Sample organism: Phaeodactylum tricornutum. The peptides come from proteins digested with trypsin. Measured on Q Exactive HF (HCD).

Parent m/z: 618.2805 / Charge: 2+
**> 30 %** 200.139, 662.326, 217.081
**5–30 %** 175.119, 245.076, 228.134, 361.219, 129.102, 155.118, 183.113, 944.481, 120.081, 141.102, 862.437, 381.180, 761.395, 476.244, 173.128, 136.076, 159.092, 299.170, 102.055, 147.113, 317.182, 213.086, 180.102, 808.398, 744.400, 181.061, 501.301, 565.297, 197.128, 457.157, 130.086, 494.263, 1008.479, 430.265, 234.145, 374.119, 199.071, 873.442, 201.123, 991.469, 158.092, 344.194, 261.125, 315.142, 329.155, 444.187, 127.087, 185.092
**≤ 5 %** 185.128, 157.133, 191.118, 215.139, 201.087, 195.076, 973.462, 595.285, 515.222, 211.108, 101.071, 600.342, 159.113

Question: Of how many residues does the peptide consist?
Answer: 10 residues in total.

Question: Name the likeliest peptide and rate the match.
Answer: DEETVWDSVR (prob. 99%)

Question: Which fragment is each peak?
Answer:
- 102.06: imm E
- 158.09: y1-NH3
- 159.09: imm W
- 175.12: y1
- 217.08: a2
- 245.08: b2
- 344.19: y3-NH3
- 361.22: y3
- 374.12: b3
- 457.16: b4-H2O
- 476.24: y4
- 662.33: y5
- 761.40: y6
- 862.44: y7
- 973.46: y8-H2O
- 991.47: y8

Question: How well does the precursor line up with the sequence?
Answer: The m/z calculates to 618.2806, so the error is -0.1 ppm.

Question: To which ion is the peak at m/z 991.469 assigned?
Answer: That peak, m/z 991.469, is y8: the last 8 residues (ETVWDSVR), charge 1+.